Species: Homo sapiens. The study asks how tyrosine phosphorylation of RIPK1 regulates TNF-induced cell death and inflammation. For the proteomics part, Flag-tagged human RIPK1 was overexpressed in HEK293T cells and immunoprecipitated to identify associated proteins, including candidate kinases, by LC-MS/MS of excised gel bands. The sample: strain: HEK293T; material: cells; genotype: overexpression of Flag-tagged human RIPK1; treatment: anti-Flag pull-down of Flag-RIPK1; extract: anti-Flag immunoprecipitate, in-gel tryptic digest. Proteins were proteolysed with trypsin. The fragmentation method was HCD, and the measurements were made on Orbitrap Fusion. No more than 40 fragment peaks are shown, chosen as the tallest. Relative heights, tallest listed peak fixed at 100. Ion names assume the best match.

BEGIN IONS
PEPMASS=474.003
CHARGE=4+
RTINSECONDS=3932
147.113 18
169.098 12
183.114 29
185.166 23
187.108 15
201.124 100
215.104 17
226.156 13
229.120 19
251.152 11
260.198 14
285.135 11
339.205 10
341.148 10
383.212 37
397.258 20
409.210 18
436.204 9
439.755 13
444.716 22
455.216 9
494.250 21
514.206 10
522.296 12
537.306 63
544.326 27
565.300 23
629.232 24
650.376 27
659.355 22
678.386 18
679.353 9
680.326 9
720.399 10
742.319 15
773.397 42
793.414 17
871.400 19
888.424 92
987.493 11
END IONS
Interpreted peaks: {"y1": 147.113, "int(VD-CO)": 187.108, "a2": 201.124, "int(VD)": 215.104, "int(KP)": 226.156, "b2": 229.120, "int(HI)": 251.152, "y2": 260.198, "int(FH)": 285.135, "b3-H2O": 339.205, "y3": 397.258, "y7-NH3++": 436.204, "y7++": 444.716, "y8++": 494.250, "int(NDFH)": 514.206, "y4": 544.326, "b5-H2O": 565.300, "y5": 659.355, "b6": 680.326, "y6": 773.397, "b7": 793.414, "y7-NH3": 871.400, "y7": 888.424, "y8": 987.493}
Rank 1: DLKPEN(-nh3)ILVDNDFHIK, probability 70%; or none of these, probability 30%
Neutral mass: 1891.983 Da